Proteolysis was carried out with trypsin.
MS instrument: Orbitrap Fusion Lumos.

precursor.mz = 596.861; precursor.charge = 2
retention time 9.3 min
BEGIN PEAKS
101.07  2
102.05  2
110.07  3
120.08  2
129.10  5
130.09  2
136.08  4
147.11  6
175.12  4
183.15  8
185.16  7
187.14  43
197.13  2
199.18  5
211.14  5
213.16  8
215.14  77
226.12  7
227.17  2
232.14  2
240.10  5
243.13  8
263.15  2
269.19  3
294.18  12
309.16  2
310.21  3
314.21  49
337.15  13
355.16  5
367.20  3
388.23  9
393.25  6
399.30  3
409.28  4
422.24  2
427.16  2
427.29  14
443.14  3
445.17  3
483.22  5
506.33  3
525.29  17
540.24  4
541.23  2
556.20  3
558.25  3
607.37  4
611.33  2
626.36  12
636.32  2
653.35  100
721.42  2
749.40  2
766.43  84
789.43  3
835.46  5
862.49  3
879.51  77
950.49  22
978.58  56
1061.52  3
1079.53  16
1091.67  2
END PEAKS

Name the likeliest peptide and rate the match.
TLVLLGAHGVGR (confidence 99%)

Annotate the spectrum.
mz,ion
110.07,immonium H
175.12,y(1)
185.16,int. LV-CO
187.14,a(2)
197.13,b(2)-H2O
199.18,int. LL-CO
213.16,int. LV
215.14,b(2)
227.17,int. LL
232.14,y(2)
314.21,b(3)
388.23,y(4)
399.30,a(4)
409.28,b(4)-H2O
427.29,b(4)
525.29,y(5)
636.32,y(7)-NH3
653.35,y(7)
749.40,y(8)-NH3
766.43,y(8)
862.49,y(9)-NH3
879.51,y(9)
978.58,y(10)
1091.67,y(11)

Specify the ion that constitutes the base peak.
The annotation at m/z 653.35 is y(7), which stands for the last 7 residues (GAHGVGR), charge 1+.